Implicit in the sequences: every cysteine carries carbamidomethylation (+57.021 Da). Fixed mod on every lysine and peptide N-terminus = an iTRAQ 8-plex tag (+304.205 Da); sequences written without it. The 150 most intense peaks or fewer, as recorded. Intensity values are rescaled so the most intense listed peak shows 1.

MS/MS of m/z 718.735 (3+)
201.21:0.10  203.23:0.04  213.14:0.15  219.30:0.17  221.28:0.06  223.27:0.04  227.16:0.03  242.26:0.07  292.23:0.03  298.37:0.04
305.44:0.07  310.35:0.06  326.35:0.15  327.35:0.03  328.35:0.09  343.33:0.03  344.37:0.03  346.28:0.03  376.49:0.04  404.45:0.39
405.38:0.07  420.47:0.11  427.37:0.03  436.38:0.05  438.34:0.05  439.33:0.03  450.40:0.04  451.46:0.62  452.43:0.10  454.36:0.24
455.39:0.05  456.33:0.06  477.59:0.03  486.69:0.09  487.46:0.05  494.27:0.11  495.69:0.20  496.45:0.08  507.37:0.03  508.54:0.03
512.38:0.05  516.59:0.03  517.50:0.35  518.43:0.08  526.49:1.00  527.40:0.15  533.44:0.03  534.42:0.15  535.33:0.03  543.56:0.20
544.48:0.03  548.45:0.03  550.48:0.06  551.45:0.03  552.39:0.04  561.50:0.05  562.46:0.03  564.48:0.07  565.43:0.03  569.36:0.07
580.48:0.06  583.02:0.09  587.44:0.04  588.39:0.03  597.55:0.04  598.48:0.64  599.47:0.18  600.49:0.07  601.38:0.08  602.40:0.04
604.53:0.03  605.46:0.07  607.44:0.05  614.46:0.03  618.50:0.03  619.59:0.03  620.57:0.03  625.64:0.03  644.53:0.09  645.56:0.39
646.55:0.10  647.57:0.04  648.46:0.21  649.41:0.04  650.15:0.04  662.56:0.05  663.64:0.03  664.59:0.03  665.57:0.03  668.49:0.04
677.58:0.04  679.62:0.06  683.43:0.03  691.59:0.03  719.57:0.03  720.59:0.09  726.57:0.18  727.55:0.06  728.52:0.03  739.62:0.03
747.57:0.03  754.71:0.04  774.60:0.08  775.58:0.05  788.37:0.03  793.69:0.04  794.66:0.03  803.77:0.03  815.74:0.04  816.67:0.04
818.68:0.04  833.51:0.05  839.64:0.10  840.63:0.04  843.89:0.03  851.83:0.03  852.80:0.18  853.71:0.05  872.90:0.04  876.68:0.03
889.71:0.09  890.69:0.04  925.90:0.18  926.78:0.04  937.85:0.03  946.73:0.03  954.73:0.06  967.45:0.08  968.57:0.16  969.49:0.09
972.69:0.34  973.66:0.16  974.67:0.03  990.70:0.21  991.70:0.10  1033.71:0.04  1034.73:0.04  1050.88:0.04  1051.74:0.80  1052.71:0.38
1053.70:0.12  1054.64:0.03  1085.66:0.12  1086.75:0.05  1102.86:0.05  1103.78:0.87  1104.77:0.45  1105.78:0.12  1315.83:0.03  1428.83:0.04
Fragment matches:
526.49	y6²⁺
1103.78	b7
1051.74	y6
598.48	y2
451.46	y1
1104.77	b7 isotope
645.56	b3
404.45	b1
1052.71	y6 isotope
517.50	b2
972.69	b6-H2O
990.70	b6
543.56	b7-H2O²⁺
852.80	b12²⁺
726.57	y3
599.47	y2 isotope
973.66	b6-H2O isotope
420.47	y4²⁺
646.55	b3 isotope
452.43	y1 isotope
839.64	y4
991.70	b6 isotope
583.02	y7²⁺
889.71	b5
518.43	b2 isotope
774.60	b4
405.38	b1 isotope
727.55	y3 isotope
954.73	y5
580.48	y2-H2O
775.58	b4 isotope
1428.83	b10
840.63	y4 isotope
890.69	b5 isotope
1315.83	b9
Possible sequences:
* VLQEDTLPDLQM(ox)K (confidence 99%)
Formula: C80[13C]14H160N22[15N]2O30S
Backbone bonds with an ion: 12 of 12
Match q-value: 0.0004
Precursor neutral mass: 2153.183 Da
Order taken from the database: none

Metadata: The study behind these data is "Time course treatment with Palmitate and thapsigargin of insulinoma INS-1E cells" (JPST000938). This sample is of Rattus rattus origin. The sample: material: INS-1E insulinoma cells; strain: INS-1E. Enzymatic digestion was performed using trypsin. Fragment spectra were generated by CID and measured on LTQ Orbitrap Velos. Fragment tolerance: 0.5 m/z.